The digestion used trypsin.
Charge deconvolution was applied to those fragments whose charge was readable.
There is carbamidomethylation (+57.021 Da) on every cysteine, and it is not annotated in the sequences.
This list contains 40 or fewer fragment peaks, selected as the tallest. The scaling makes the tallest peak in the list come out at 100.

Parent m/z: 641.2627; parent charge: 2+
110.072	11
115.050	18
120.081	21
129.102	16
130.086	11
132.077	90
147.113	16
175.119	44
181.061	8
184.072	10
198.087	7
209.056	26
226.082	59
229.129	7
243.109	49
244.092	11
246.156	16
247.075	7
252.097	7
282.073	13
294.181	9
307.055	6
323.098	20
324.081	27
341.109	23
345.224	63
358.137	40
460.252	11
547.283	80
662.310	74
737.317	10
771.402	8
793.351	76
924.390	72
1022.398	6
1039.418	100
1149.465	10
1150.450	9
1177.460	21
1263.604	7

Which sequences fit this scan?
{"NQDMMDSDVAR": "99%"}

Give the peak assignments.
y1 = 175.119, y2 = 246.156, y3 = 345.224, y4 = 460.252, y5 = 547.283, y6 = 662.310, y7 = 793.351, y8 = 924.390, y9 = 1039.418, b2 = 243.109, b3 = 358.137, y2-NH3 = 229.129, y9-NH3 = 1022.398, y10-H2O = 1149.465, y10-NH3 = 1150.450, b2-NH3 = 226.082, b3-NH3 = 341.109, internal QD = 244.092, internal DM = 247.075

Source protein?
DNA replication licensing factor MCM3 (LOC118269633, A0A2H1WWS3, Spodoptera frugiperda), residues 598 to 608.

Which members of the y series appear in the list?
y1, y2, y3, y4, y5, y6, y7, y8 and y9.

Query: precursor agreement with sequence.
That is an error of -1.3 ppm, since the calculated m/z is 641.2635.